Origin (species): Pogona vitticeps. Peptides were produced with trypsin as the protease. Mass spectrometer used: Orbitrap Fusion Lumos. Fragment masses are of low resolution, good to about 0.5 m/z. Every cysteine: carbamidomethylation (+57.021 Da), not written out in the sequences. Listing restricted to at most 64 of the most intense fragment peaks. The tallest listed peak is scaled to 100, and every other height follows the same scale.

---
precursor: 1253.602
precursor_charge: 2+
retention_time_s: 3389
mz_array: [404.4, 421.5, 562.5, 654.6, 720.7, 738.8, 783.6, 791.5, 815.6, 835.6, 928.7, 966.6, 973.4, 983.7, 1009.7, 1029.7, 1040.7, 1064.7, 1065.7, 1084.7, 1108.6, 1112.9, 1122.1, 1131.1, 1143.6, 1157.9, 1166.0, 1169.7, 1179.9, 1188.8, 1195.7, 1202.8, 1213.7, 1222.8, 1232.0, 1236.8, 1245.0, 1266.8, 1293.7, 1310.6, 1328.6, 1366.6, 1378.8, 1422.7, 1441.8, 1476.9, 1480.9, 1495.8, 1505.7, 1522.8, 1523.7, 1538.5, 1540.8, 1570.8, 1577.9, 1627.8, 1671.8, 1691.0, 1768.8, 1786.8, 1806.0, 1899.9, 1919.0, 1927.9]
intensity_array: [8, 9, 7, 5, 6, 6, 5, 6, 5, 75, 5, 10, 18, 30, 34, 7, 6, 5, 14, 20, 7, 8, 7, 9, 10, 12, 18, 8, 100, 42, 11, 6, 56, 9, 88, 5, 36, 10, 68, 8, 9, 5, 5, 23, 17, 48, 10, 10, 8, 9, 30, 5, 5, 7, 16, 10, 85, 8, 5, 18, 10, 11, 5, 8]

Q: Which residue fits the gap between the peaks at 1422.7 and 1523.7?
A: Observed difference: 101.0. Matching residue: threonine (T). Residue mass: 101.0.

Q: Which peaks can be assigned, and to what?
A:
* 1671.8 = y15
* 835.6 = b6
* 1293.7 = b10
* 1213.7 = y11
* 1245.0 = parent-H2O 2+
* 1523.7 = b12
* 983.7 = y9
* 1422.7 = b11
* 1084.7 = y10
* 973.4 = b16 2+
* 1786.8 = y16
* 1441.8 = y13
* 1065.7 = b8
* 1195.7 = y11-H2O
* 1899.9 = y17
* 1495.8 = a12
* 966.6 = y9-NH3
* 1328.6 = y12
* 421.5 = b3
* 1310.6 = y12-H2O
* 404.4 = b3-NH3
* 1927.9 = b16-NH3
* 1505.7 = b12-H2O
* 562.5 = y5
* 1570.8 = y14
* 720.7 = b5
* 1768.8 = y16-H2O

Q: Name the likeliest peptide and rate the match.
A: TYRWLDTELDETPPARPVTDM - confident